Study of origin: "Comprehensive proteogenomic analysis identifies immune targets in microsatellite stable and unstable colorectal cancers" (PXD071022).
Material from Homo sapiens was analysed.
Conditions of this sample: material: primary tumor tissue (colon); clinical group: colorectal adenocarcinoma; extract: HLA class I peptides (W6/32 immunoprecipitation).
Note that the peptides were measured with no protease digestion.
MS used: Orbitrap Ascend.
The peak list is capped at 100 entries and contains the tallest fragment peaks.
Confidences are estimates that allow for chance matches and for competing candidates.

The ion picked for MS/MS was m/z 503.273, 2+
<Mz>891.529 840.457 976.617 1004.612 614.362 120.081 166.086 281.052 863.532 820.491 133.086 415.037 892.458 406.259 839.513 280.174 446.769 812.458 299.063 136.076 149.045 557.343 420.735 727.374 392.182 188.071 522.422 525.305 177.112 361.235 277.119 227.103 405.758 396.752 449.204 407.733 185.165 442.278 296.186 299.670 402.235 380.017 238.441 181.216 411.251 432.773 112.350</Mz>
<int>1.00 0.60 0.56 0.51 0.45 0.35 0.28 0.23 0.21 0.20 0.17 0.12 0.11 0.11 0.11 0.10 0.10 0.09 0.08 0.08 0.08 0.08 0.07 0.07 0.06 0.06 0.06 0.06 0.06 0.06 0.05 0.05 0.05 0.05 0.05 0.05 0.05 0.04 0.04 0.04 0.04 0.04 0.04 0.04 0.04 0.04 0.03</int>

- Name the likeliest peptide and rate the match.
  ISRSLGPEF, probability 0.99

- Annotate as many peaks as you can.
  120.081 -> Imm-F, 166.086 -> y1, 277.119 -> y2-H2O, 392.182 -> y3, 420.735 -> b8++, 449.204 -> y4, 557.343 -> b5, 614.362 -> b6, 840.457 -> b8, 892.458 -> y8